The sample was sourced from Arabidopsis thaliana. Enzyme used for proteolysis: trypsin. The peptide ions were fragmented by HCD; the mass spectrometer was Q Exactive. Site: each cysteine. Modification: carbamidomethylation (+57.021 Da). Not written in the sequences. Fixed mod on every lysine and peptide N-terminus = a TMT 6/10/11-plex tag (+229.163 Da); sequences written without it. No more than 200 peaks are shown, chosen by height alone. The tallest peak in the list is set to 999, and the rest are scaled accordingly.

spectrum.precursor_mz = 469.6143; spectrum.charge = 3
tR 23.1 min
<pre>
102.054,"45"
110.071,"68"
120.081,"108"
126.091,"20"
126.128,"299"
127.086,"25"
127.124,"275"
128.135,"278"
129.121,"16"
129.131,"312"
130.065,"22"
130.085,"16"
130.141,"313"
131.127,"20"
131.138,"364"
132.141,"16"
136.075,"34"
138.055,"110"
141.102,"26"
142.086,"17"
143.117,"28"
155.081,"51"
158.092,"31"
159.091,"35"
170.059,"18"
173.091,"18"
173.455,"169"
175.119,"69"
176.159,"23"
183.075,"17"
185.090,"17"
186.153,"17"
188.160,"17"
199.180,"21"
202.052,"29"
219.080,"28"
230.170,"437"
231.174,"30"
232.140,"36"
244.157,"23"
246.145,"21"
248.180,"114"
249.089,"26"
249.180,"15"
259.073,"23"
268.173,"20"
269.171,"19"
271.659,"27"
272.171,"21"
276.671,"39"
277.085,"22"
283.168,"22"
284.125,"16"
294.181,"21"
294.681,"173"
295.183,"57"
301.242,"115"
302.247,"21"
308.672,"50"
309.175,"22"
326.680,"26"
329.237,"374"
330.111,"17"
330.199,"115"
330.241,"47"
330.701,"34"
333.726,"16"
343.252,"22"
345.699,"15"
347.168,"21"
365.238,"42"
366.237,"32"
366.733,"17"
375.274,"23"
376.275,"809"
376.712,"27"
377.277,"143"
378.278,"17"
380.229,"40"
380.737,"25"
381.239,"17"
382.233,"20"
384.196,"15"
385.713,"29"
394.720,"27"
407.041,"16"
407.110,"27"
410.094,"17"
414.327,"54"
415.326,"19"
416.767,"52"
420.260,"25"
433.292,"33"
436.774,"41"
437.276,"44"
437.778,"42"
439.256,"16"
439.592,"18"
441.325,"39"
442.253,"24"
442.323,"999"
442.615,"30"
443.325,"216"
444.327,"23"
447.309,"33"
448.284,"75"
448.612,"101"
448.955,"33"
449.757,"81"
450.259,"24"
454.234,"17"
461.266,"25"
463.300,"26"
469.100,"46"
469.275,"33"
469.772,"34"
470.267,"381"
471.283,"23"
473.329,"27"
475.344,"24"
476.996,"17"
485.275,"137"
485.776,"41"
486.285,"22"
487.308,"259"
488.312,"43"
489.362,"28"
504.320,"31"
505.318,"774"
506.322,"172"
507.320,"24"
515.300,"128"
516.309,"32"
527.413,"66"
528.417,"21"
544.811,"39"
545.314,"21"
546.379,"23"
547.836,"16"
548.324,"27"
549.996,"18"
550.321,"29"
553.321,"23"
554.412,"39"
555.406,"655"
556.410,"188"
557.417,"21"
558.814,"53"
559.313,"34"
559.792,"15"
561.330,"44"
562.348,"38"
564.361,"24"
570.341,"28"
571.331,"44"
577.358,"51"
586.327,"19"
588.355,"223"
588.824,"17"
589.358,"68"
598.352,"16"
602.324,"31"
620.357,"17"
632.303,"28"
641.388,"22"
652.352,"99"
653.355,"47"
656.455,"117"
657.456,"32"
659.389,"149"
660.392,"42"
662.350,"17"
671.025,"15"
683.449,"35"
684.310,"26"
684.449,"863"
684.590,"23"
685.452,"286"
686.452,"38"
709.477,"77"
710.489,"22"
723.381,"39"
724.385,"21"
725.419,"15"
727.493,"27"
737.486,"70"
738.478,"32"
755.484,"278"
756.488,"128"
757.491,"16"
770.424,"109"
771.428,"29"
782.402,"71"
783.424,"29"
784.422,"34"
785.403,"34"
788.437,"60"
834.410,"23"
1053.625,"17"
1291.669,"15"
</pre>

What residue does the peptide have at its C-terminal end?
K = lysine.

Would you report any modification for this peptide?
Yes, the following: oxidation on M6.

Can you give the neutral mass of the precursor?
1405.821 Da; that is (m/z − 1.00728) times 3.

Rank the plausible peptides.
VLIEAM[+15.9949]EK (prob. 0.99)

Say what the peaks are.
376.275 -> y1, 505.318 -> y2, 652.352 -> y3, 326.680 -> y3^2+, 329.237 -> b1, 442.323 -> b2, 555.406 -> b3, 684.449 -> b4, 755.484 -> b5, 487.308 -> y2-H2O, 244.157 -> y2-H2O^2+, 588.355 -> y3-CH4SO, 294.681 -> y3-CH4SO^2+, 659.389 -> y4-CH4SO, 788.437 -> y5-CH4SO, 301.242 -> a1, 414.327 -> a2, 527.413 -> a3, 656.455 -> a4, 727.493 -> a5, 448.284 -> prec-CH4SO^3+, 219.080 -> int(AM[+15.9949]), 249.089 -> int(M[+15.9949]E-CO), 259.073 -> int(M[+15.9949]E-H2O), 277.085 -> int(M[+15.9949]E), 102.054 -> imm(E), 230.170 -> whole tag, 126.128 -> tag reporter, 127.124 -> tag reporter, 128.135 -> tag reporter, 129.131 -> tag reporter, 130.141 -> tag reporter, 131.138 -> tag reporter, 132.141 -> tag reporter isotope, 231.174 -> whole tag isotope, 295.183 -> y3-CH4SO^2+ isotope, 302.247 -> a1 isotope, 330.241 -> b1 isotope, 377.277 -> y1 isotope, 378.278 -> y1 2nd isotope, 443.325 -> b2 isotope, 444.327 -> b2 2nd isotope, 488.312 -> y2-H2O isotope, 506.322 -> y2 isotope, 528.417 -> a3 isotope, 556.410 -> b3 isotope, 557.417 -> b3 2nd isotope, 589.358 -> y3-CH4SO isotope, 653.355 -> y3 isotope, 657.456 -> a4 isotope, 660.392 -> y4-CH4SO isotope, 685.452 -> b4 isotope, 686.452 -> b4 2nd isotope, 756.488 -> b5 isotope, 757.491 -> b5 2nd isotope

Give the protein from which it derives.
Large ribosomal subunit protein eL14z (RPL14A, Q9SIM4), residues 70 to 77.